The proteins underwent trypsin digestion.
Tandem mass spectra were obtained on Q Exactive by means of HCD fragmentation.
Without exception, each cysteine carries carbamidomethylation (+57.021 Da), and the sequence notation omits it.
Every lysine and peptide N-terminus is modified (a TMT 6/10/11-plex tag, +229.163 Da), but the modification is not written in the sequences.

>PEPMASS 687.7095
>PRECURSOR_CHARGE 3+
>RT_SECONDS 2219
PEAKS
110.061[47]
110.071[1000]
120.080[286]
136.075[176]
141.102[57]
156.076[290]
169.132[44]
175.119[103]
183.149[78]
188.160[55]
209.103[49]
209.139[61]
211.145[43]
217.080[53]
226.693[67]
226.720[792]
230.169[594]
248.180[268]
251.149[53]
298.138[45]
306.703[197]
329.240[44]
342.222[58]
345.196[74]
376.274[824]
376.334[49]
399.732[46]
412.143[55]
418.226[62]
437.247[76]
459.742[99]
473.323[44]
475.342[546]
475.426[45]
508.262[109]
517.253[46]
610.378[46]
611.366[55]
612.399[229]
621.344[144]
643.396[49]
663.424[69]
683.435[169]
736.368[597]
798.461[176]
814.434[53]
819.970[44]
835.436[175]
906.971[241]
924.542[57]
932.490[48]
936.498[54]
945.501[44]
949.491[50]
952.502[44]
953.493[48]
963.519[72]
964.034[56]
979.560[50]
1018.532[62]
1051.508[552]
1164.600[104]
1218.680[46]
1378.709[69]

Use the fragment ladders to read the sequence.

The 3+ precursor ion, m/z 687.7095, has neutral mass 2060.107 Da.

Take water plus a proton (19.018) as the start and read the y series from the C-terminus:
y1 376.274: +357.256 = K(+229.16)
y2 475.342: +99.068 = V
y3 612.399: +137.057 = H
y4 683.435: +71.036 = A
y5 798.461: +115.026 = D
MH+ exceeds the last y ion by 1262.65, corresponding to a gap, left open

With a proton (1.007) as the starting point, the b ladder from the N-terminus reads:
b1 345.196: +344.189 = D with the terminal +229.16
b2 508.262: +163.066 = Y
b3 621.344: +113.082 = L/I
b4 736.368: +115.024 = D
b5 835.436: +99.068 = V
b6 936.498: +101.062 = T
b7 1051.508: +115.010 = D
b8 1164.600: +113.092 = L/I

From b 1164.600, y 798.461 and the neutral mass: 99.06 = V

Record: peptide DYIDVTDLVDAHVK, matched; mass 2060.120 Da, calculated. The ladders do not distinguish L from I.

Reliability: 99%
Fragment matches: 110.071 is imm(H), 136.075 is imm(Y), 209.103 is internal-AH, 217.080 is internal-TD, 230.169 is tag ion, 306.703 is y3++, 342.222 is y4++, 345.196 is b1+, 376.274 is y1+, 399.732 is y5++, 475.342 is y2+, 508.262 is b2+, 612.399 is y3+, 621.344 is b3+, 683.435 is y4+, 736.368 is b4+, 798.461 is y5+, 835.436 is b5+, 936.498 is b6+, 1051.508 is b7+, 1164.600 is b8+